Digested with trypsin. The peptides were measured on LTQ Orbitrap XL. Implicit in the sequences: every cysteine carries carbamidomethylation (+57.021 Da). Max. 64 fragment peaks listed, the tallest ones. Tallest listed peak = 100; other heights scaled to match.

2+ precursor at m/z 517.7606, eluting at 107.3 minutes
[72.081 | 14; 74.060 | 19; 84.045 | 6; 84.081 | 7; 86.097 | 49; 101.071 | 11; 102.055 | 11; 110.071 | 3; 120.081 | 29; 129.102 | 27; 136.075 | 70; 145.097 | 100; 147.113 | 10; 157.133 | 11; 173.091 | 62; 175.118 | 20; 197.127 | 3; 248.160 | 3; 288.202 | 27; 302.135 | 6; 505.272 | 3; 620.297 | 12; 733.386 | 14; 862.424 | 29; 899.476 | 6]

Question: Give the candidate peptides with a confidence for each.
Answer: TAELDAWTK
Reliability: 0.99

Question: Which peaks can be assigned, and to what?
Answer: a1 = 74.06; imm(E-H2O) = 84.05; imm(K-NH3) = 84.08; imm(L/I) = 86.10; imm(E) = 102.06; y1-H2O = 129.10; a2 = 145.10; y1 = 147.11; b2 = 173.09; y2 = 248.16; b3 = 302.14; y4 = 505.27; y5 = 620.30; y6 = 733.39; y7 = 862.42